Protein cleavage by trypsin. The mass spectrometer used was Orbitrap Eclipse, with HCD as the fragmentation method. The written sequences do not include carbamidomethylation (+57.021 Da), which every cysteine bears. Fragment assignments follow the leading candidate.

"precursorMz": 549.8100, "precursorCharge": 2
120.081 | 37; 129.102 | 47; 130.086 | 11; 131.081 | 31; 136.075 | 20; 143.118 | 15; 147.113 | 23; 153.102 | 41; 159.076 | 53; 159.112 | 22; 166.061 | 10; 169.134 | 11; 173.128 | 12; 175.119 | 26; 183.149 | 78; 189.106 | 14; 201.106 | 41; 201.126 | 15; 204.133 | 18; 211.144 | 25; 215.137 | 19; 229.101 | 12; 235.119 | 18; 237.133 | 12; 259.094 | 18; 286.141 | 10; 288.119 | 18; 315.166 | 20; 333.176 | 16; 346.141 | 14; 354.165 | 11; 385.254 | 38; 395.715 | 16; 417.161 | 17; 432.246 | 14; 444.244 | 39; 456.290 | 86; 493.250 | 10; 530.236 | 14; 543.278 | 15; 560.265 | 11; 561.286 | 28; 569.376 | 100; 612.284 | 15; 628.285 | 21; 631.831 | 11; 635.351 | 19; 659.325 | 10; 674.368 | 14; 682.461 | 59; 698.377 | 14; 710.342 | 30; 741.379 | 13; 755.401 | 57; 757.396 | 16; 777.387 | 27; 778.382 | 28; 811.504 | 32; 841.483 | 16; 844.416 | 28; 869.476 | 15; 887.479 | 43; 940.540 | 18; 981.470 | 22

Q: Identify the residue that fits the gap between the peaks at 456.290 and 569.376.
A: The gap comes to 113.086. The residue that fits is leucine or isoleucine (L/I), residue mass 113.084.

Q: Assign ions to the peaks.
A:
* 131.081 = a2
* 159.076 = b2
* 175.119 = y1
* 288.119 = b3
* 385.254 = y3
* 417.161 = b4
* 456.290 = y4
* 530.236 = b5
* 569.376 = y5
* 682.461 = y6
* 811.504 = y7
* 940.540 = y8

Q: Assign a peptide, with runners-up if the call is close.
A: SAEELLAPLR [0.99]

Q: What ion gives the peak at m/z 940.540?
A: Identity of m/z 940.540: y8 - the last 8 residues (EELLAPLR), charge 1+.